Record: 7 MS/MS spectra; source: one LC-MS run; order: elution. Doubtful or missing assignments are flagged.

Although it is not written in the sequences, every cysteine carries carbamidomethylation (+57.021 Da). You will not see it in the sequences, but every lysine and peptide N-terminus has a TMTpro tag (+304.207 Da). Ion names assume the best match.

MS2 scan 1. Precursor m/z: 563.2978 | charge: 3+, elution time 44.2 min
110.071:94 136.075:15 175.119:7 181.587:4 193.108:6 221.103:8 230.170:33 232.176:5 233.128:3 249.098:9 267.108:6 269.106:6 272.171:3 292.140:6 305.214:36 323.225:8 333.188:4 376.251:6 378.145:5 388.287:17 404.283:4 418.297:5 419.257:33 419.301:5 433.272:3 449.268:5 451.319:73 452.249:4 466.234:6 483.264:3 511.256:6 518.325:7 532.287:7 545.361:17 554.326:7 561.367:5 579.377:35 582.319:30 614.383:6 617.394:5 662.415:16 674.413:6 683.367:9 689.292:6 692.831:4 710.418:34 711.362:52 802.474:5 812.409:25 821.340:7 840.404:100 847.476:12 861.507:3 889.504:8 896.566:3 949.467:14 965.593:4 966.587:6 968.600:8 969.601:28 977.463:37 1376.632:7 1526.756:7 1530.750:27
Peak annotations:
  110.07 imm H
  136.08 imm Y
  249.10 internal-EH-H2O
  267.11 internal-EH
  269.11 internal-HM
  305.21 intact tag
  419.26 b1
  451.32 y1
  554.33 a2
  561.37 y2-H2O
  579.38 y2
  582.32 b2
  683.37 a3
  710.42 y3
  711.36 b3
  812.41 a4
  840.40 b4
  847.48 y4
  949.47 a5
  977.46 b5
Possible identities:
- NYEEHMQK picked at isotope +1: 0.99
Explained intensity: 65%

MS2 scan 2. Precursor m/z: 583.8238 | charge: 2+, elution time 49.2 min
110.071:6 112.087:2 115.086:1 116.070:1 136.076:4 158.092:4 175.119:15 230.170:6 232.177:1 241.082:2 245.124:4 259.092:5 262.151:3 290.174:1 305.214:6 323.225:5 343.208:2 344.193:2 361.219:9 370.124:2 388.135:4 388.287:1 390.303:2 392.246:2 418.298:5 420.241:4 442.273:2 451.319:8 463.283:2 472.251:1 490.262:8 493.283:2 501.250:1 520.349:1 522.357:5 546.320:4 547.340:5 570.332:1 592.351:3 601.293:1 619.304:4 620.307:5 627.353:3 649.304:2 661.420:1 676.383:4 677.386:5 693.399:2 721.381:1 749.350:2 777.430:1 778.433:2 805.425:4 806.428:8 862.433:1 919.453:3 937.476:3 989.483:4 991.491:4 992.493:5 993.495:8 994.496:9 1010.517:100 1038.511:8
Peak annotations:
  112.09 imm R-NH3
  158.09 y1-NH3
  175.12 y1
  245.12 y2-NH3
  262.15 y2
  305.21 intact tag
  343.21 y3-H2O
  344.19 y3-NH3
  361.22 y3
  370.12 internal-EEE-H2O
  388.14 internal-EEE
  390.30 a1
  418.30 b1
  472.25 y4-H2O
  490.26 y4
  547.34 b2
  601.29 y5-H2O
  619.30 y5
  620.31 y5 M+1
  676.38 b3
  677.39 b3 M+1
  777.43 a4
  778.43 a4 M+1
  805.43 b4
  806.43 b4 M+1
Possible identities:
- LEEEVSR picked at isotope +1: 0.99
Explained intensity: 33%

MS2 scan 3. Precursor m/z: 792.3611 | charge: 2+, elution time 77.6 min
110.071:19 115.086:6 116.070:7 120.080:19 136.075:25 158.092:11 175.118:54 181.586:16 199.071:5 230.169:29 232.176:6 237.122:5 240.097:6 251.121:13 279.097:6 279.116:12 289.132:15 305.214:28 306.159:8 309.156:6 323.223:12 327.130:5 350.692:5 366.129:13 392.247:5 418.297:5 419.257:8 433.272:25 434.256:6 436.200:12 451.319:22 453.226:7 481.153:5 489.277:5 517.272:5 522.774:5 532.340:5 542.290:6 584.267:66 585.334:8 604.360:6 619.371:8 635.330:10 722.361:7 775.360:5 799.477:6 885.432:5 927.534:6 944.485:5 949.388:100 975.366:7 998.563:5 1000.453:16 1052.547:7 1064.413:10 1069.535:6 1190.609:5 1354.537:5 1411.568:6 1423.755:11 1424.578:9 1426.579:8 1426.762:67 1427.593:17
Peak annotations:
  120.08 imm F
  136.08 imm Y
  158.09 y1-NH3
  175.12 y1
  251.12 internal-MF-CO
  279.10 internal-YD
  279.12 internal-MF
  289.13 y2-NH3
  305.21 intact tag
  306.16 y2
  366.13 internal-N[Deamidated]SY
  433.27 b1
  436.20 y3-NH3
  453.23 y3
  481.15 internal-N[Deamidated]SYD
  584.27 y4
  635.33 b3
  722.36 b4
  885.43 b5
  949.39 y7
  1000.45 b6
  1064.41 y8
Possible identities:
- QSN[Deamidated]SYDMFMR: 0.99
Explained intensity: 54%

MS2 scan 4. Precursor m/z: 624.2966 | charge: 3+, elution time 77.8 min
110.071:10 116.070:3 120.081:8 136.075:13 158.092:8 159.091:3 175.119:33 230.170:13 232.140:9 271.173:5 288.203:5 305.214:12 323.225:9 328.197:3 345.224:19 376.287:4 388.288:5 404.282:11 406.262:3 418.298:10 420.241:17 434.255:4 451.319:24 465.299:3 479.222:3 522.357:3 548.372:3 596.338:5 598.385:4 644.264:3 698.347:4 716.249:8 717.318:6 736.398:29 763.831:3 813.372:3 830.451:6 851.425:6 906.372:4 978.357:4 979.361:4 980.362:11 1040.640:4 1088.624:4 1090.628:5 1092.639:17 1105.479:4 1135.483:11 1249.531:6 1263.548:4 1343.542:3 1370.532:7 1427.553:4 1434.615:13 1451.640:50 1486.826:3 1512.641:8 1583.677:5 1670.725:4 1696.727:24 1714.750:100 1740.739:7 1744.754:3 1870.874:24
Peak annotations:
  136.08 imm Y
  158.09 y1-NH3
  175.12 y1
  271.17 y2-NH3
  288.20 y2
  305.21 intact tag
  328.20 y3-NH3
  345.22 y3
  420.24 b1
  717.32 y12-H2O++
  736.40 y6
  851.43 y7
  1135.48 b7
  1249.53 y10-NH3
  1434.62 y12-NH3
  1451.64 y12
  1583.68 b11
  1870.87 prec
Possible identities:
- DQGTYEDYVEGLR with a sodium ion in place of a proton (+21.982 Da); the site is not settled: 0.90

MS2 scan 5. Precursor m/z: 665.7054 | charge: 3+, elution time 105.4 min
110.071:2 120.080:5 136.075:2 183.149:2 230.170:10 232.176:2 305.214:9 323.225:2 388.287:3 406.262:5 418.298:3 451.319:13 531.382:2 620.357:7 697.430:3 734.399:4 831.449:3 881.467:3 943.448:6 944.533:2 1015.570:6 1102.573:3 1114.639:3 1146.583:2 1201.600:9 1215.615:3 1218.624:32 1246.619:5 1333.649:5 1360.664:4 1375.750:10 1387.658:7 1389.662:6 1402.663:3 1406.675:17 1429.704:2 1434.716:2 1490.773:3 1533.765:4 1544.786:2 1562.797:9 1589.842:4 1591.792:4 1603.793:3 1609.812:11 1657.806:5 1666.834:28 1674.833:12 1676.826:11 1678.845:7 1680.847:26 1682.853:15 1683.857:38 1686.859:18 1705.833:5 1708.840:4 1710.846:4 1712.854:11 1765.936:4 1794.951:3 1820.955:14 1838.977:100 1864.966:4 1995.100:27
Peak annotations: none made
Possible identities: no confident match

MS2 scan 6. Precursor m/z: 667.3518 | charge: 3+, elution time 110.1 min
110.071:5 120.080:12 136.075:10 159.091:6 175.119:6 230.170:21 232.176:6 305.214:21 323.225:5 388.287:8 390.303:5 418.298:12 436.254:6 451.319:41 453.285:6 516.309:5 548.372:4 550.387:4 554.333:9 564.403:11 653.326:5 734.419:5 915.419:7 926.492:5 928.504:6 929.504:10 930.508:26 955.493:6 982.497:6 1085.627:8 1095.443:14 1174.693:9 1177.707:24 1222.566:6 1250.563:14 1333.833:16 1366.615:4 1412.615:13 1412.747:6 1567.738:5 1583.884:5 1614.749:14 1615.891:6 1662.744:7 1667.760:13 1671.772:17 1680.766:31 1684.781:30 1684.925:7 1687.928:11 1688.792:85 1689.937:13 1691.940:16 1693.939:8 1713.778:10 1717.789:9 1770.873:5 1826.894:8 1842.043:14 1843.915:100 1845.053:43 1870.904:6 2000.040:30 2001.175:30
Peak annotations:
  136.08 imm Y
  159.09 imm W
  305.21 intact tag
  436.25 b1
  451.32 y1
  564.40 y2
  915.42 b5
  1085.63 y6
  1222.57 a8
  1250.56 b8
  2000.04 prec
Possible identities:
- MNYSDAIEWLK and a sodium ion in place of a proton (+21.982 Da), position not fixed by the fragments: 0.40
- none of these: 0.60

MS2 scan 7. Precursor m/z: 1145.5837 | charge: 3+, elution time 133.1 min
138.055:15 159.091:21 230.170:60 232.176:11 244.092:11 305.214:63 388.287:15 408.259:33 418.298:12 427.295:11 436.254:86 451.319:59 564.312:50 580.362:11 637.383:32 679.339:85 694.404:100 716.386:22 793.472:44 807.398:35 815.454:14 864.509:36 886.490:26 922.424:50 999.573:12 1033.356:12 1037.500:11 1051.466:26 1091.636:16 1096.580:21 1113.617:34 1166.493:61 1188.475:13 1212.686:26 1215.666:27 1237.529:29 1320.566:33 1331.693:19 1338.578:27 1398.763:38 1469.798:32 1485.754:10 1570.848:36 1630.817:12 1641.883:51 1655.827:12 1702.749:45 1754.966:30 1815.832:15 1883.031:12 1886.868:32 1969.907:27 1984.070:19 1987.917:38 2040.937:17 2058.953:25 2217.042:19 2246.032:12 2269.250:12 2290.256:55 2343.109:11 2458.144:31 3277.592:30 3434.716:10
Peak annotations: none made
Possible identities: unassigned

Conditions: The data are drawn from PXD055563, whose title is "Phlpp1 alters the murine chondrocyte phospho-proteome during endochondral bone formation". The sample under study is from Mus musculus. Sample details: material: chondrocytes; extract: total protein (unenriched); fraction: 10. Protease for the digest: trypsin. MS instrument: Orbitrap Fusion Lumos.